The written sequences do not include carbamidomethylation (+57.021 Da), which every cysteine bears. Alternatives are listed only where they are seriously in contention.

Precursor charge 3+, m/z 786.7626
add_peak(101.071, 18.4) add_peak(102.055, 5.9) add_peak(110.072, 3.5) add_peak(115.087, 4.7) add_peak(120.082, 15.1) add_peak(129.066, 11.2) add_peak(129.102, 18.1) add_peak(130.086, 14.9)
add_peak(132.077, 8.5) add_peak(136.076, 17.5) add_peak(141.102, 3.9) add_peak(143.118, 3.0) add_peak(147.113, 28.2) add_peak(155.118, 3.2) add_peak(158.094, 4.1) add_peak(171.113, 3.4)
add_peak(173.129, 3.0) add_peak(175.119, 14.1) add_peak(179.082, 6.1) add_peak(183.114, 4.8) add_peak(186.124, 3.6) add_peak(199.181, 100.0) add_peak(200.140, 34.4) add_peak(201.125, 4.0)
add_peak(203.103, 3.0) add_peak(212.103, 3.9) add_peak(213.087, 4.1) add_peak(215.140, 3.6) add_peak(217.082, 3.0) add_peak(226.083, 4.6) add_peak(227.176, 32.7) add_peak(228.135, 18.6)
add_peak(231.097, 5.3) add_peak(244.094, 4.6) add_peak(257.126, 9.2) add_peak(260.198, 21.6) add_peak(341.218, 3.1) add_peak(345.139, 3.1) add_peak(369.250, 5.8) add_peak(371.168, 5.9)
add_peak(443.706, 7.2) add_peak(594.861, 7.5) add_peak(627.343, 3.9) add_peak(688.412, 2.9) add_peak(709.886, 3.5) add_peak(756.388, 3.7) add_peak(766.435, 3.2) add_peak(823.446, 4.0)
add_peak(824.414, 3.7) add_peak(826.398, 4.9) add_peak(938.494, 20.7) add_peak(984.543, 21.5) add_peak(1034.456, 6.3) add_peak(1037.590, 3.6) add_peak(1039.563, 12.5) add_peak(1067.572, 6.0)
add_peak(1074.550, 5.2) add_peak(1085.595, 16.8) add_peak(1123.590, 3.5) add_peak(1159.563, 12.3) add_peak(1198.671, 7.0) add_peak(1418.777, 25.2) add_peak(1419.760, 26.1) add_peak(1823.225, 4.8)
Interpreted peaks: a2 at 199.181; int NI-CO at 200.140; b2 at 227.176; y1 at 147.113; y12 at 1418.777; y2 at 260.198; y8 at 984.543; y16^2 at 938.494; int NI at 228.135; immonium Q at 101.071; y1-H2O at 129.102; immonium Y at 136.076; y9 at 1085.595; y1-NH3 at 130.086; int AG at 129.066; int AGQ at 257.126; y10 at 1198.671; y9-H2O at 1067.572; immonium E at 102.055; int TE at 231.097; int EN at 244.094; int EN-H2O at 226.083; int TE-H2O at 213.087; y14^2 at 823.446; int PN at 212.103; int IT at 215.140; y12^2 at 709.886; int IG at 171.113; y13^2 at 766.435; int TEN at 345.139; int IG-CO at 143.118; int TE-CO at 203.103
Best hit: LIAGQTENIGYITPNRLEDIK [very strong]
Monoisotopic mass: 2357.2591 Da
Precursor error: +2.9 ppm
Intensity explained: 70%
Bonds covered: 10 of 20
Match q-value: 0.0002

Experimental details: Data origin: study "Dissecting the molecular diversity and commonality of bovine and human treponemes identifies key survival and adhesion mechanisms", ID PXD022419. Recorded for this sample: material: cell pellet. Proteolysis was carried out with trypsin. The peptides were measured on Q Exactive.